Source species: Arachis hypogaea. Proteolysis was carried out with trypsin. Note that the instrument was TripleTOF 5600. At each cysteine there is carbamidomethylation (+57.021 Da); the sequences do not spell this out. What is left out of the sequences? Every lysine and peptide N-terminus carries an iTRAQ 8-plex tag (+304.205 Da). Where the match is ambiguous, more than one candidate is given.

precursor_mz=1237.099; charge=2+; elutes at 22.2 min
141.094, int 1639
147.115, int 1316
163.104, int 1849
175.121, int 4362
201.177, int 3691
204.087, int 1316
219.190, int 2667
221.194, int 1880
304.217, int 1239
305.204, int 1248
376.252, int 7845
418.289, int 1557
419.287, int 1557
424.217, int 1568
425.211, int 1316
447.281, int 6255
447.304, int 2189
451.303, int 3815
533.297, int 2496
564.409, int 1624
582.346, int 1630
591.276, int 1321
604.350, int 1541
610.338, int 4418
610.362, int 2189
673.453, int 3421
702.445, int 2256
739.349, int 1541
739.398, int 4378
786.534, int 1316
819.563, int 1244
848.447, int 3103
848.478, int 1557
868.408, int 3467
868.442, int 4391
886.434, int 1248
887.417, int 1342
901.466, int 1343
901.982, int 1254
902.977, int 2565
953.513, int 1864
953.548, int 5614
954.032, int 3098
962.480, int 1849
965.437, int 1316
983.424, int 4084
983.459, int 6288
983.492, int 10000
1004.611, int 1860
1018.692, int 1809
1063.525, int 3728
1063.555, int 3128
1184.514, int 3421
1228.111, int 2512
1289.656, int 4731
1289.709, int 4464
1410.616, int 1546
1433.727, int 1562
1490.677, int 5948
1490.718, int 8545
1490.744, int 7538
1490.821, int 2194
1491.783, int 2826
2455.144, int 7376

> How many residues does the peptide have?
21 amino acid residues.

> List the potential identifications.
AAYEEN(+0.98)GGSPETNPFASSAIR
Confidence: firm
Competing matches: nothing close

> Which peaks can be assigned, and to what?
y1 (175.121) | b1 (376.252) | a2 (419.287) | b2 (447.281) | y5 (533.297) | a3 (582.346) | y6 (604.350) | b4 (739.398) | y8 (848.447) | b5 (868.442) | b6-H2O (965.437) | b6 (983.459) | y10 (1063.555) | b9 (1184.514) | precursor-H2O++ (1228.111) | y12 (1289.656) | b11 (1410.616) | y14 (1433.727) | y15 (1490.718)

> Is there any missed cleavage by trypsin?
None.